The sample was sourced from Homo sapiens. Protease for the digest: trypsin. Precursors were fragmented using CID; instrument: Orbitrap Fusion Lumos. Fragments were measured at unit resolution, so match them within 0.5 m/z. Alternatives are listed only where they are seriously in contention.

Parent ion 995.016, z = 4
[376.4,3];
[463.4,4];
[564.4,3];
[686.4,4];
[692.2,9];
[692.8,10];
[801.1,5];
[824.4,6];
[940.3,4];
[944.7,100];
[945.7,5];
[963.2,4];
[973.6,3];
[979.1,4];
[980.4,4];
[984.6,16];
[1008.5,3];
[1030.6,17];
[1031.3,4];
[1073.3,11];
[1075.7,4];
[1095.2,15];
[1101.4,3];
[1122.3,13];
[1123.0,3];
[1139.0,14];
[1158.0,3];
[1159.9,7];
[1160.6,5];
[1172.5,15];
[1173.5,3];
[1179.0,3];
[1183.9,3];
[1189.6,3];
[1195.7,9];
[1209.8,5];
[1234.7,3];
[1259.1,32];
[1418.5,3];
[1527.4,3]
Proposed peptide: [+229.1629]-K[+229.1629]FGNSEFDPPGPNVATTTVSDDVSMTFITSK[+229.1629] - 90%
PTMs: a TMT 6/10/11-plex tag on the N-terminus, a TMT 6/10/11-plex tag on K1 and a TMT 6/10/11-plex tag on K31
Formula: C168[13C]12H281N38[15N]3O57S
Monoisotopic mass: 3976.0384 Da
Matched intensity: 12%
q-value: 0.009
Taxon: Homo sapiens
Order not shown by the fragments: K1-D8, P9-G11, P12-V19, S20-T26, F27-I28, T29-S30
Matched peaks: 376.4 [y1], 564.4 [y3], 692.8 [b8++], 824.4 [y5], 1172.5 [y20++], 1209.8 [b19++]